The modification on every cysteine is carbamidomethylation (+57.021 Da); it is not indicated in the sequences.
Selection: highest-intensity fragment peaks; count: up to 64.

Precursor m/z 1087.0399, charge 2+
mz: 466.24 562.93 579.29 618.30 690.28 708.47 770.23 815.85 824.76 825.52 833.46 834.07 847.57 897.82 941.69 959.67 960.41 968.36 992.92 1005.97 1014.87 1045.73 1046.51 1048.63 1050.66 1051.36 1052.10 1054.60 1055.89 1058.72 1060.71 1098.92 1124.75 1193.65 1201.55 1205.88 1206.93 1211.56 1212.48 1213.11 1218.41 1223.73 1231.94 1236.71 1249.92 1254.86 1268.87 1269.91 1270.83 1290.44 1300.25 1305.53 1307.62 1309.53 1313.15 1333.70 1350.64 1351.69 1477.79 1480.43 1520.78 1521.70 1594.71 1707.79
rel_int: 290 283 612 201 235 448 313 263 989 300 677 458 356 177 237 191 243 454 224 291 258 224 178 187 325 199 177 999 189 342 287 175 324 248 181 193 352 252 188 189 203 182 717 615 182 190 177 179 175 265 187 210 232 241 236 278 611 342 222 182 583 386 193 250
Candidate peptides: {"GSFSEQGINEFLRELSFGR": "99%"}
Modifications: none; Precursor error: +2.4 ppm; Backbone bonds with an ion: 8 of 18; Residues whose order the peaks leave open: S2-F3, S4-E5, Q6-E10, F11-L12, S16-R19
Fragment annotation: y_4 (466.24), y_5 (579.29), y_6 (708.47), y_9 (1124.75), y_9++ (562.93), y_14++ (833.46), y_16++ (941.69), y_18++ (1058.72), b_12 (1309.53), b_14 (1594.71), b_15 (1707.79), y_8-H2O (959.67), b_6-H2O (618.30)

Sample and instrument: Sample origin: Bos taurus. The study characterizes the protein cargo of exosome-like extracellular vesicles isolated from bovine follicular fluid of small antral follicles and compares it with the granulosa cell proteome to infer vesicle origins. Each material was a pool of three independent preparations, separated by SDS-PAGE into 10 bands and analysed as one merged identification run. The peptides result from digestion with trypsin. What were the spectra measured on? LTQ Orbitrap Velos. Low-resolution MS/MS; allow 0.5 m/z on fragment masses.